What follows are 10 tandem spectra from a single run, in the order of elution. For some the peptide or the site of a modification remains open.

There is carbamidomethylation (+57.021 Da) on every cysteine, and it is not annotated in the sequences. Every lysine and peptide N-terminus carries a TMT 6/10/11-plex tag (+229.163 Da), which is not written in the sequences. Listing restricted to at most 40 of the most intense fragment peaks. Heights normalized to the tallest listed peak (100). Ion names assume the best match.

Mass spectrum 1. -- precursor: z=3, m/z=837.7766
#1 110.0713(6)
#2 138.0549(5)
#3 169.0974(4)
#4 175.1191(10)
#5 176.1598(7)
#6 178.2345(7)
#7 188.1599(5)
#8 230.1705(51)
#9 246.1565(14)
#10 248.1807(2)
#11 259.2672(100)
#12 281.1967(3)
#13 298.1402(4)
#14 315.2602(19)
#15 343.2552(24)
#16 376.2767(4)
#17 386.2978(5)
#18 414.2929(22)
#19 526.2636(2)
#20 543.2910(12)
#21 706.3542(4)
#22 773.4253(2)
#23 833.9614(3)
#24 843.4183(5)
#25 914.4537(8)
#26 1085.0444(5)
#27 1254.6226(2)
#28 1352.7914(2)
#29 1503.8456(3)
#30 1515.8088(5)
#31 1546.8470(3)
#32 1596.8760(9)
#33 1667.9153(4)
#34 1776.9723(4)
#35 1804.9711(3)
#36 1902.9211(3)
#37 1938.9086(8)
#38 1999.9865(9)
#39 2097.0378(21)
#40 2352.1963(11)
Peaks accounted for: y1 (175.12), y2 (246.16), y5 (543.29), y6 (706.35), y7 (843.42), y8 (914.45), b1 (343.26), b2 (414.29), b8 (1352.79), b11²⁺ (833.96), y5-NH3 (526.26), a1 (315.26), a2 (386.30), internal-PAE (298.14), Imm-H (110.07), tag ion (230.17)
First choice: IAPPEEEKNEAHYPAEAR as its M+2 isotope
Posterior probability: 90%
Alternative assignments: IAPPEEEKN(+0.98)EAHYPAEAR as its M+1 isotope [5%]
The extra dalton could be deamidation or an isotope peak.
Elemental formula: C105[13C]8H175N27[15N]2O35
Backbone bonds with an ion: 9 of 17
Precursor neutral mass: 2510.308 Da (M+2 peak)

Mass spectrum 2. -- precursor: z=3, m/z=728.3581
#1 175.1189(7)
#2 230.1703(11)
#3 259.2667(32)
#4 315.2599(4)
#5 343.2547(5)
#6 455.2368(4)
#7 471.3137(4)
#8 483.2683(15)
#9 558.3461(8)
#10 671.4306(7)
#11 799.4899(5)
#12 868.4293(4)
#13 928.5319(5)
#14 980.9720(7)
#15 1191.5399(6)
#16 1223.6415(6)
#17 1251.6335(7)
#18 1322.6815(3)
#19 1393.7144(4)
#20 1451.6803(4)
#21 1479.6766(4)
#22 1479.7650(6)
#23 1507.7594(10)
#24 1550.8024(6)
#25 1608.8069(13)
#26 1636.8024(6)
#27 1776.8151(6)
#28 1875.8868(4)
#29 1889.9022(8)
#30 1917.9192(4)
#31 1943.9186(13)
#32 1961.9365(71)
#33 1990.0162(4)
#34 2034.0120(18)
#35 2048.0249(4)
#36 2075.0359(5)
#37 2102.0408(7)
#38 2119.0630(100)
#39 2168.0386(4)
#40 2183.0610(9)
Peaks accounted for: y1 (175.12), b1 (343.25), b2 (471.31), b3 (558.35), b4 (671.43), b5 (799.49), b6 (928.53), b9 (1251.63), b10 (1322.68), b11 (1393.71), b12 (1507.76), b13 (1636.80), y4-CH4SO (483.27), y8-CH4SO (868.43), y11-CH4SO (1191.54), y16-CH4SO (1776.82), a1 (315.26), a9 (1223.64), a12 (1479.77), a13 (1608.81), parent (2183.06), tag ion (230.17)
First choice: LQSLQETAEAANEPM(+15.99)QR plus a sodium ion in place of a proton (+21.982 Da), site not determined
Posterior probability: 90%
Alternative assignments: none found
Precursor neutral mass: 2182.052 Da

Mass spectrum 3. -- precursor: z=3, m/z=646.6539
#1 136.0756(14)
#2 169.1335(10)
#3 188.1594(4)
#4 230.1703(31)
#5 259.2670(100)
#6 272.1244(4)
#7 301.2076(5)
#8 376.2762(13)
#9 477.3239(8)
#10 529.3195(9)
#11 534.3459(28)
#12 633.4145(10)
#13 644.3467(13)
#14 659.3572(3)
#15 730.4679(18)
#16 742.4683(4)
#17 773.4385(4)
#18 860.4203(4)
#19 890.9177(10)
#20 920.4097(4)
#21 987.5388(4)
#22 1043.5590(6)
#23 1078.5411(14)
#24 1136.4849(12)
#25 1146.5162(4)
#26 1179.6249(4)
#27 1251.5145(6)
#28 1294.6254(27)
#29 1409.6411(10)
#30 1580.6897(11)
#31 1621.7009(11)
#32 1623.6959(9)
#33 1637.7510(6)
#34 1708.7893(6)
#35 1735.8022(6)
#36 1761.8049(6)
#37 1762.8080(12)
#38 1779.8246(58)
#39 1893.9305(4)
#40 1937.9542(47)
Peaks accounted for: y1 (376.28), y2 (477.32), y6 (1078.54), y8 (1294.63), y9 (1409.64), y11 (1637.75), b1 (301.21), b3 (529.32), b4 (644.35), b6 (860.42), parent (1937.95), Imm-Y (136.08), tag ion (230.17)
First choice: ALDDSEYETWTK + a sodium ion in place of a proton (+21.982 Da) (site open)
Posterior probability: 90%
Alternative assignments: none found
Precursor neutral mass: 1936.940 Da

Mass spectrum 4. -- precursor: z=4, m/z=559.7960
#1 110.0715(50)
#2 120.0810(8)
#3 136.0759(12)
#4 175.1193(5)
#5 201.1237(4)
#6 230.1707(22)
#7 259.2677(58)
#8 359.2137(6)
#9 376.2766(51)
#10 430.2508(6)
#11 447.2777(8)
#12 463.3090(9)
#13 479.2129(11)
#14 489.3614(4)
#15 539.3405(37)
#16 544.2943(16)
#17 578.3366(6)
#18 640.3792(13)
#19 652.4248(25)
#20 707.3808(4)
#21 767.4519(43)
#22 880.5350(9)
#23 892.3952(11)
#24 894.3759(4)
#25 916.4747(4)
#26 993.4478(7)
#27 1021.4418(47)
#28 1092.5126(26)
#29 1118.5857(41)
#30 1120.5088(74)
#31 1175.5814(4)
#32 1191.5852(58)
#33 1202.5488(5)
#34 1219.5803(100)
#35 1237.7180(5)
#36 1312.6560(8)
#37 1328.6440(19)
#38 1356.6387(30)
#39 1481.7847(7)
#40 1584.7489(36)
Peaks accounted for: y1 (376.28), y2 (539.34), y3 (652.42), y4 (767.45), y5 (880.54), y10 (1481.78), b1 (359.21), b2 (430.25), b3 (544.29), b7 (1021.44), b8 (1120.51), b9 (1219.58), b10 (1356.64), b12 (1584.75), b9-NH3 (1202.55), a7 (993.45), a8 (1092.51), a9 (1191.59), a10 (1328.64), parent²⁺ (1118.59), Imm-H (110.07), Imm-Y (136.08), tag ion (230.17)
First choice: EANPNDEVVHIDLYK, carrying a sodium ion in place of a proton (+21.982 Da) at an undetermined site
Posterior probability: 90%
Alternative assignments: none found
Precursor neutral mass: 2235.155 Da

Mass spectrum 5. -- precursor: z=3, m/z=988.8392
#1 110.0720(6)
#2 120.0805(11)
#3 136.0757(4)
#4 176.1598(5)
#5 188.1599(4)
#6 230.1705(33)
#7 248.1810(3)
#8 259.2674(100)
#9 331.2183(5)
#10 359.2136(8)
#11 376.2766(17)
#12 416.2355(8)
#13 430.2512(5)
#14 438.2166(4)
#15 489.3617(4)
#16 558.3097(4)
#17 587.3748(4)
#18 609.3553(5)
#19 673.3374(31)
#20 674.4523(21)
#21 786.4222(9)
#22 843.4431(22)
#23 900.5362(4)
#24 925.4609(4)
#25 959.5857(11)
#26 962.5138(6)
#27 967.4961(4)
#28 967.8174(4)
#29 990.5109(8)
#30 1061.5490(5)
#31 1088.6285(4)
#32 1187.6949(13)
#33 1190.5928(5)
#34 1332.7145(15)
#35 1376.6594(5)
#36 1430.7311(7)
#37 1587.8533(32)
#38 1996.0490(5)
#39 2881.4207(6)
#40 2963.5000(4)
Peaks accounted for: y1 (376.28), y4 (674.45), y7 (959.59), y8 (1088.63), y9 (1187.69), y13 (1587.85), b1 (359.21), b2 (430.25), b3 (558.31), b4 (673.34), b5 (786.42), b6 (843.44), b7 (990.51), b8 (1061.55), b9 (1190.59), b11 (1376.66), a1 (331.22), a7 (962.51), parent (2963.50), Imm-F (120.08), tag ion (230.17)
First choice: EAQDLGFAEADPTSDVEGLDAARK as its M+1 isotope
Posterior probability: 99%
Alternative assignments: none found
Elemental formula: C121[13C]8H205N31[15N]2O46
Backbone bonds with an ion: 15 of 23
Precursor neutral mass: 2963.496 Da (M+1 peak)

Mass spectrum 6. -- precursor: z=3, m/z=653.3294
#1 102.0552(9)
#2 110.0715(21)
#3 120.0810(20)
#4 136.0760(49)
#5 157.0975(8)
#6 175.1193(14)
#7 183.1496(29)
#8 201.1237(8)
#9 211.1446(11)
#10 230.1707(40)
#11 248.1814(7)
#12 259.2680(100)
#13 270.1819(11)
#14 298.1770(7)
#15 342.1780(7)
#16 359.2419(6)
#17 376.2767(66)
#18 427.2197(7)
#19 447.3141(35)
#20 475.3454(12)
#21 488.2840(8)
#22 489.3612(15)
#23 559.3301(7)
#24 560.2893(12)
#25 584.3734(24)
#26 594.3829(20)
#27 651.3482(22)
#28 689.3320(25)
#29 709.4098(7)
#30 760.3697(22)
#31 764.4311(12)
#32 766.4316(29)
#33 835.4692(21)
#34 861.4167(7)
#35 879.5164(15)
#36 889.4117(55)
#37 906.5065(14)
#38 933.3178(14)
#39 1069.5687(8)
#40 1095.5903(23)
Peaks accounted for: y1 (175.12), y3 (359.24), y4 (488.28), y5 (651.35), y6 (764.43), y7 (835.47), y8 (906.51), y9 (1069.57), b3 (560.29), b4 (689.33), b5 (760.37), b6 (889.41), a6 (861.42), Imm-E (102.06), Imm-Y (136.08), tag ion (230.17)
First choice: TNN(+0.98)EAEYAALYEAIR
Posterior probability: 55%
Alternative assignments: TN(+0.98)NEAEYAALYEAIR [40%]
The peaks do not settle the modification site.
Precursor neutral mass: 1956.966 Da

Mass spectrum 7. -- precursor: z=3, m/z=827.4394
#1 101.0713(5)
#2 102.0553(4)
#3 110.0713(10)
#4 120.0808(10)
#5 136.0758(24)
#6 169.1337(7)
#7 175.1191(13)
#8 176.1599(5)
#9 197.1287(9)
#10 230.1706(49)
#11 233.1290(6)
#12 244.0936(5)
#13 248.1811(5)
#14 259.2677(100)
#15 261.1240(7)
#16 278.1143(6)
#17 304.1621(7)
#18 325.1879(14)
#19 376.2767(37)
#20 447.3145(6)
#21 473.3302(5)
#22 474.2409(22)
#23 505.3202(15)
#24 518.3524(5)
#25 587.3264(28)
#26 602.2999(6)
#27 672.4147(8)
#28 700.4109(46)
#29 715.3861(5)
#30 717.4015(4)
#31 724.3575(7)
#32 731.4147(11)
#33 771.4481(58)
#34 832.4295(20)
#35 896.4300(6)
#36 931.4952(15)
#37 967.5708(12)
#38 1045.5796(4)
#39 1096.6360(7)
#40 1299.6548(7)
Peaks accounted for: y1 (376.28), y2 (505.32), y5 (896.43), b2 (474.24), b3 (587.33), b4 (700.41), b5 (771.45), b7 (967.57), y4-CH4SO (717.40), y5-CH4SO (832.43), y6-CH4SO (931.50), a4 (672.41), internal-PVQ (325.19), internal-PVQYN (602.30), Imm-Q (101.07), Imm-E (102.06), Imm-Y (136.08), tag ion (230.17)
First choice: EDLIAPVQYNLVN(+0.98)EM(+15.99)EK
Posterior probability: 80%
Alternative assignments: none found
Precursor neutral mass: 2479.296 Da

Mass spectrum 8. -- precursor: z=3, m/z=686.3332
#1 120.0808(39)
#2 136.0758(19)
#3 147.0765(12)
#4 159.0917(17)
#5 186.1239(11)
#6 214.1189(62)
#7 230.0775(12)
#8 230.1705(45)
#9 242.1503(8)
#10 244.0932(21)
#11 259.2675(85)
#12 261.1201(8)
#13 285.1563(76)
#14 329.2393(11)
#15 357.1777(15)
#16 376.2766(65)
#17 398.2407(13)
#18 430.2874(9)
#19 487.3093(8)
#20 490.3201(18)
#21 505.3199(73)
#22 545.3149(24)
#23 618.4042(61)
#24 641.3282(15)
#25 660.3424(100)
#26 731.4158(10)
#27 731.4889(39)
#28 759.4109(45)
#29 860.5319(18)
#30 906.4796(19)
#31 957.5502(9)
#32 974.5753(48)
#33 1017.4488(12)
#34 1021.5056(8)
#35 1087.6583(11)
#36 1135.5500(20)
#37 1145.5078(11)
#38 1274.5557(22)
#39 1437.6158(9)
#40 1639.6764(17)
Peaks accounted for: y1 (147.08), y2 (261.12), b1 (329.24), b2 (430.29), b3 (545.31), b4 (660.34), b5 (759.41), b6 (906.48), b7 (1021.51), b8 (1135.55), y2-NH3 (244.09), a5 (731.42), Imm-F (120.08), Imm-Y (136.08), Imm-W (159.09), tag ion (230.17)
First choice: VTN(+0.98)DVFN(+0.98)NIQYWANQ
Posterior probability: 90%
Alternative assignments: VTN(+0.98)DVFNN(+0.98)IQYWANQ [10%]
The peaks do not settle the modification site.
Elemental formula: C90[13C]4H134N21[15N]O30
Backbone bonds with an ion: 10 of 14
Precursor neutral mass: 2055.978 Da

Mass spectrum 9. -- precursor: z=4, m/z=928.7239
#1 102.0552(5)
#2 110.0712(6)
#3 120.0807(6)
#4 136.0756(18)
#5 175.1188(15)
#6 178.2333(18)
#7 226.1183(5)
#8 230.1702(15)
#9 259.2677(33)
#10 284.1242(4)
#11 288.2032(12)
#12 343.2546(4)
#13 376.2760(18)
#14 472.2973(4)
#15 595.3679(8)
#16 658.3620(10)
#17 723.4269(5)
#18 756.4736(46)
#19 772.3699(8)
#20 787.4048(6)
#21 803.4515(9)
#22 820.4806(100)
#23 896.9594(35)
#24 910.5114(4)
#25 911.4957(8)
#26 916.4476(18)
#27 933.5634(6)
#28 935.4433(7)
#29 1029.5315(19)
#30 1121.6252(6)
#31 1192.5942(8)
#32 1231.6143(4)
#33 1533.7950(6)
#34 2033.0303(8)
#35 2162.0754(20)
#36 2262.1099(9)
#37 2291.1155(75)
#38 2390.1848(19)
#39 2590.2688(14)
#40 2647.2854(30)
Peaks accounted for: y1 (175.12), y2 (288.20), y5 (595.37), y6 (723.43), y7 (820.48), y8 (933.56), y10 (1121.63), b1 (343.25), b2 (472.30), b4 (658.36), b5 (787.40), b6 (916.45), b7 (1029.53), b8 (1192.59), b11 (1533.80), b15 (2033.03), b16 (2162.08), b17 (2291.12), b18 (2390.18), b20 (2590.27), b21 (2647.29), y7-NH3 (803.45), internal-PQ (226.12), Imm-E (102.06), Imm-H (110.07), Imm-Y (136.08), tag ion (230.17)
First choice: IEADEELYLIDVREDEEVAEGMIPQAVHIR as its M+1 isotope
Posterior probability: 99%
Alternative assignments: none found
Elemental formula: C159[13C]4H261N40[15N]O55S
Backbone bonds with an ion: 20 of 29
Precursor neutral mass: 3710.866 Da (M+1 peak)

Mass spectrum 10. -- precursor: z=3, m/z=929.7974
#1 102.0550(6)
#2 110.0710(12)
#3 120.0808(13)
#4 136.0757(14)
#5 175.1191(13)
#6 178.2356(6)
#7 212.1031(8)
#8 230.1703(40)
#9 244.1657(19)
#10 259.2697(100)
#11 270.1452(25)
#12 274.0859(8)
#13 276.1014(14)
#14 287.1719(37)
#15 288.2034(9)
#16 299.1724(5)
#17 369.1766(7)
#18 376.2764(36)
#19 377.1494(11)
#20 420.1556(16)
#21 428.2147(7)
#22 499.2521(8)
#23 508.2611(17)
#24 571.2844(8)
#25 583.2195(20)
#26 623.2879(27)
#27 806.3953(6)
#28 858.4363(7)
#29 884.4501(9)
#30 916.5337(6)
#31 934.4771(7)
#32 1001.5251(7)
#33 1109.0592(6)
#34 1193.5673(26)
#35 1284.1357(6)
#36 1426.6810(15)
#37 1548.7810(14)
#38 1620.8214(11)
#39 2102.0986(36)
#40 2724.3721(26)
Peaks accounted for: b2 (508.26), b3 (623.29), b8 (1193.57), b11 (1548.78), y1-H2O (102.06), y7-CH4SO (858.44), Imm-F (120.08), Imm-Y (136.08), tag ion (230.17)
First choice: YN(+0.98)DIREGDILEAFVM(+15.99)QEIERT
Posterior probability: 60%
Alternative assignments: none found
Precursor neutral mass: 2786.370 Da

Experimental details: Biological source: Bacillus subtilis PY79. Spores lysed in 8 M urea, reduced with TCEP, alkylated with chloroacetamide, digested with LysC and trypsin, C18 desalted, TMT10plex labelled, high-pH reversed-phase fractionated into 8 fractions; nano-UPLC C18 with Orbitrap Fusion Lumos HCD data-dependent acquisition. The sample: strain: PY79; material: mature spores; extract: high pH reversed-phase peptide fraction; fraction: 2. Protease: trypsin.